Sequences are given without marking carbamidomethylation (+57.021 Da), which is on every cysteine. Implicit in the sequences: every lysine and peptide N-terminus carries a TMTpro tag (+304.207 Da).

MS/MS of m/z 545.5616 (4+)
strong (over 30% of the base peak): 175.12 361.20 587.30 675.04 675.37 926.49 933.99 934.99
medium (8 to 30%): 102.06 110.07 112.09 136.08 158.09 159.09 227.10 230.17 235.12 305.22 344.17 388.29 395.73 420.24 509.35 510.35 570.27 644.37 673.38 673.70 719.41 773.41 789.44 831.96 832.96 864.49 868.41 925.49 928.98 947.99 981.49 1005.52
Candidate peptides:
1. AREELQEKPEWR - 90%
Chemical formula: C84[13C]14H157N23[15N]4O28 | Theoretical neutral mass: 2178.2042 Da | Mass error: +6.0 ppm | Intensity explained: 38% | Backbone bonds with an ion: 4 of 11 | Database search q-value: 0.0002 | From protein: Alpha-tocopherol transfer protein-like (Ttpal, Q9D3D0) | Protein's organism: Mus musculus | Order not shown by the fragments: A1-E4, L5-K8, P9-E10
Ions assigned: 361.20 = y2+; 175.12 = y1+; 587.30 = y4+; 159.09 = immonium W; 305.22 = whole tag; 773.41 = b4-NH3+; 344.17 = y2-NH3+; 102.06 = immonium E; 570.27 = y4-NH3+; 395.73 = b4++; 112.09 = immonium R-NH3; 644.37 = b3-NH3+; 158.09 = y1-NH3+

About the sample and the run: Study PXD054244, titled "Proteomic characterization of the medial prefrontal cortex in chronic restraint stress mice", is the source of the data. Sample origin: Mus musculus. Sample details: material: medial prefrontal cortex. The protein sample was treated with trypsin for digestion. Instrument: Orbitrap Fusion Lumos.